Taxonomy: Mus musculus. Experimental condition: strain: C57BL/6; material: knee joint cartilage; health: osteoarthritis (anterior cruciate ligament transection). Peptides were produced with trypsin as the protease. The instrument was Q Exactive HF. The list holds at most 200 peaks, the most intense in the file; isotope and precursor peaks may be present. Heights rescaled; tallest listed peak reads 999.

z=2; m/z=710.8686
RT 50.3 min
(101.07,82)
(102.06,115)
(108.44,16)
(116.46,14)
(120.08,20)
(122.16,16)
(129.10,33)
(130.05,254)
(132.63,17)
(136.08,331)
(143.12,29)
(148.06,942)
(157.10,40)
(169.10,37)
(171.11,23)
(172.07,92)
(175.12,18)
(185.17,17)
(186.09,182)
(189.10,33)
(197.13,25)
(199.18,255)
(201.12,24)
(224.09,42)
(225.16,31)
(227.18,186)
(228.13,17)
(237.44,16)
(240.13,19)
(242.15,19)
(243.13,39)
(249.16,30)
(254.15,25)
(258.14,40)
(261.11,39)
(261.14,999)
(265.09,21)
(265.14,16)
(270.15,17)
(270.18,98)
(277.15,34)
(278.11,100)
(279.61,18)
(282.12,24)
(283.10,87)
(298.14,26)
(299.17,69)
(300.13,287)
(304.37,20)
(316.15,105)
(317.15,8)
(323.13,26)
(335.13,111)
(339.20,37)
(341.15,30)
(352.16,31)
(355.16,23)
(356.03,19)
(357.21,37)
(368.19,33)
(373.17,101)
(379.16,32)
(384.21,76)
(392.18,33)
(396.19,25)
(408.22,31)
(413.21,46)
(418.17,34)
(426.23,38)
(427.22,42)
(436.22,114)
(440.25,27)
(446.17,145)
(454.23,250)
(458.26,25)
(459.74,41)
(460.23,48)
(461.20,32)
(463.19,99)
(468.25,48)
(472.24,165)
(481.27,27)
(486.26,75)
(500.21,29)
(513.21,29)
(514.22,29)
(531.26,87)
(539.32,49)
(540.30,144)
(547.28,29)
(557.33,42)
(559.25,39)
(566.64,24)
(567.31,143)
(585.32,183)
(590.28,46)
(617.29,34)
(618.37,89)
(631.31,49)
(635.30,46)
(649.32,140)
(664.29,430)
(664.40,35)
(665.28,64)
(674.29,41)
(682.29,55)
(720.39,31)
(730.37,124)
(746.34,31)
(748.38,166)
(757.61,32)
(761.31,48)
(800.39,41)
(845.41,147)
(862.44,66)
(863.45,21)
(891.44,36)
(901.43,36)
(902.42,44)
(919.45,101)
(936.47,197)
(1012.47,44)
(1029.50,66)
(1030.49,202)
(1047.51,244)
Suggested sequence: VGLSDLYNGQILE, probability 99%
Modified residues: none
Chemical formula: C63H101N15O22
Bond coverage: 10 of 12
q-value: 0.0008
Source protein: Periostin (Postn, Q62009)
Residues: 440-452
Taxon: Mus musculus
Specificity: one end was not made by the enzyme
Assignments:
101.07,imm. Q
102.06,imm. E
129.10,a2
130.05,y1-H2O
136.08,imm. Y
143.12,int. GL-CO
148.06,y1
157.10,b2
171.11,int. GL
172.07,int. NG
186.09,int. GQ
199.18,int. IL-CO
201.12,int. LS
227.18,int. IL
240.13,int. GLS-H2O
242.15,int. QI
243.13,y2-H2O
249.16,int. LY-CO
258.14,int. GLS
261.14,y2
270.18,b3
277.15,int. LY
278.11,int. YN
298.14,int. LSD-H2O
299.17,int. GQI
300.13,int. NGQ
316.15,int. LSD
317.15,int. LSD isotope
335.13,int. YNG
339.20,b4-H2O
357.21,b4
373.17,int. GLSD
392.18,int. DLY
413.21,int. NGQI
454.23,b5-H2O
463.19,int. YNGQ
472.24,b5
557.33,a6
567.31,b6-H2O
585.32,b6
720.39,a7
730.37,b7-H2O
748.38,b7
845.41,b8-NH3
901.43,b9-H2O
902.42,b9-NH3
919.45,b9
1029.50,b10-H2O
1030.49,b10-NH3
1047.51,b10